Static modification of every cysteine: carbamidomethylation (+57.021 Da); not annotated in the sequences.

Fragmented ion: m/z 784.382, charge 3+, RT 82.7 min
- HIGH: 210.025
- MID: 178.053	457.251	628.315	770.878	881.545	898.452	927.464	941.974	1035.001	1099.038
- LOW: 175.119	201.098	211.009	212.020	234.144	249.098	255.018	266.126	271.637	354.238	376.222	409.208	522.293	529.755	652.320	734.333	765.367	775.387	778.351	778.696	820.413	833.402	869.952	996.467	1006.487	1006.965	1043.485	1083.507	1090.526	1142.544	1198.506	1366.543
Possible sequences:
1) GPQGESGVVGLDGRN(+0.98)GQIGDQGPR: 0.98
Bonds covered: 12 of 23
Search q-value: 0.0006
Organism: Drosophila melanogaster
Neutral mass: 2350.124 Da
Ions assigned: y1 +R = 175.119; y4 +QGP = 457.251; y9 = 927.464; y12++ +GRN(+0.98) = 628.315; y15++ +GLD = 770.878; y16++ +V = 820.413; y17++ +V = 869.952; y18++ +G = 898.452; y19++ +S = 941.974; y20++ +E = 1006.487; y21++ +G = 1035.001; y22++ +Q = 1099.038; y22-NH3++ = 1090.526; p-NH3+++ = 778.696

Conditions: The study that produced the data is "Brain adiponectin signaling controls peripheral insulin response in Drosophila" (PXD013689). Source organism: Drosophila melanogaster. The sample: material: whole larvae lysate; extract: anti-Myc immunoprecipitation. Digestion of the proteins employed trypsin. Mass spectrometer: Q Exactive.